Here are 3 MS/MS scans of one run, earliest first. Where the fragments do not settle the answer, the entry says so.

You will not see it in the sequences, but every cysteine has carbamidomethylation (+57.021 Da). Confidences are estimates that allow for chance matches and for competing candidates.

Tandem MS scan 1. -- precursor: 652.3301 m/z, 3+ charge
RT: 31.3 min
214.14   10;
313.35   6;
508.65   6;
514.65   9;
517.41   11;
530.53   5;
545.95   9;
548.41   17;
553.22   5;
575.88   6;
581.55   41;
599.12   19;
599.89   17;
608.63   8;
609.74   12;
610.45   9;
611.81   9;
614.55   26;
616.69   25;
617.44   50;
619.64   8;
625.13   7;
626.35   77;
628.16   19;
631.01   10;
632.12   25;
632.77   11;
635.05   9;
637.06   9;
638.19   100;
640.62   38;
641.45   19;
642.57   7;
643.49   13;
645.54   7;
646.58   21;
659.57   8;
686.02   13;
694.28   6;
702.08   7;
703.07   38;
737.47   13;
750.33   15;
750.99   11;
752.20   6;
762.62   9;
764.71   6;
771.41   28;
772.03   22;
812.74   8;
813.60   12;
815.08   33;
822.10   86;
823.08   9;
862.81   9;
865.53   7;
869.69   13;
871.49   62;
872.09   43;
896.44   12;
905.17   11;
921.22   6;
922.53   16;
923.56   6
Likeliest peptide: [Carbamyl]-AVVTHSSGNHGQALTYAAK - fairly high, 85%
Cleavages seen: 14 of 18
Stretches of unproven order: S7-N9, T15-A17
Explained peaks:
  214.14 b2
  313.35 b3
  517.41 b10++
  530.53 y10++
  545.95 b11++
  553.22 y5
  581.55 y17+++
  609.74 b12++
  614.55 y18+++
  638.19 b6
  645.54 b13++
  646.58 precursor-H2O+++
  659.57 y13++
  702.08 b14++
  703.07 y14++
  737.47 y7
  771.41 y15++
  822.10 y16++
  865.53 y8
  869.69 b17++
  871.49 y17++
  896.44 b9
  905.17 b18++
  921.22 y18++
  922.53 y9
  923.56 y9 isotope

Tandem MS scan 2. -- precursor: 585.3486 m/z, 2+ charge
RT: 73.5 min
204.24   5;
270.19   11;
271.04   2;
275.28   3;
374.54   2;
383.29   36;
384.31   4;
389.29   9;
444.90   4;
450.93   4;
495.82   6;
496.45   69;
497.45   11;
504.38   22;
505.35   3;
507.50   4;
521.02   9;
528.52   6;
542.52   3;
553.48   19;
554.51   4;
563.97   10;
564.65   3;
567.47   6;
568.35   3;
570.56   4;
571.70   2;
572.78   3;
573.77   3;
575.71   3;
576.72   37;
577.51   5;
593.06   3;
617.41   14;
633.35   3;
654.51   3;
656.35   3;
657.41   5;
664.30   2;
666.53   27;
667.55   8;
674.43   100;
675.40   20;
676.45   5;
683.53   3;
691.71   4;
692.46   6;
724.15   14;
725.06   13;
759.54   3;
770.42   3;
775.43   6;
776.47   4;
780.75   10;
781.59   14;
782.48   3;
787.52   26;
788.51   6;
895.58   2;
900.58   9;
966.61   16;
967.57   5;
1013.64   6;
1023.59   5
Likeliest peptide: [Carbamyl]-ILLLGLDNAGK - low, 45%; [Carbamyl]-ILILGLDNAGK - low, 45%
Leucine and isoleucine cannot be told apart here.
Explained peaks, assuming the first:
  204.24 y2
  270.19 b2
  275.28 y3
  383.29 b3
  384.31 b3 isotope
  389.29 y4
  450.93 y9++
  496.45 b4
  497.45 b4 isotope
  504.38 y5
  505.35 y5 isotope
  507.50 y10++
  553.48 b5
  554.51 b5 isotope
  576.72 precursor-H2O++
  617.41 y6
  656.35 y7-H2O
  657.41 y7-NH3
  666.53 b6
  667.55 b6 isotope
  674.43 y7
  675.40 y7 isotope
  770.42 y8-NH3
  781.59 b7
  782.48 b7 isotope
  787.52 y8
  788.51 y8 isotope
  895.58 b8
  900.58 y9
  966.61 b9
  967.57 b9 isotope
  1013.64 y10
  1023.59 b10

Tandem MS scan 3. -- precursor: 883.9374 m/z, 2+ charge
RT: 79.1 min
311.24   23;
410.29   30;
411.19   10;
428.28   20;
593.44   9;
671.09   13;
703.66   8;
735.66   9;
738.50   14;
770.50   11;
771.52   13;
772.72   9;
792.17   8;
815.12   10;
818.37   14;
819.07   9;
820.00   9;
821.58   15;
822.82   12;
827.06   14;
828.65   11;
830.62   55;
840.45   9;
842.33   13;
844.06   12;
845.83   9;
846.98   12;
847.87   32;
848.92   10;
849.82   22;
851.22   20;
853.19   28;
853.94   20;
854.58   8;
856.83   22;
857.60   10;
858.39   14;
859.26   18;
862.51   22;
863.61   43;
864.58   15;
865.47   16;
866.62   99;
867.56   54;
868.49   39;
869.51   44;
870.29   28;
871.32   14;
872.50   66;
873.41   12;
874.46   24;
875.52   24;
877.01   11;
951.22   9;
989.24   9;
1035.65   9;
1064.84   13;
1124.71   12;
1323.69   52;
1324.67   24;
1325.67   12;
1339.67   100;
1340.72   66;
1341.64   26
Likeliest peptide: [Carbamyl]-ALTVPELTQQM[Oxidation]FDSK - low, 40%
Explained peaks:
  311.24 b3-H2O
  410.29 b4-H2O
  411.19 b4-H2O isotope
  428.28 b4
  770.50 y13++
  771.52 y6
  827.06 y14++
  1124.71 b10
  1339.67 y11
  1340.72 y11 isotope

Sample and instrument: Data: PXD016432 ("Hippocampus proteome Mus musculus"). The biological source of the sample is Mus musculus. Cleavage enzyme: trypsin. Instrument and fragmentation method: Orbitrap Fusion ETD, CID. Low-resolution MS/MS; allow 0.5 m/z on fragment masses.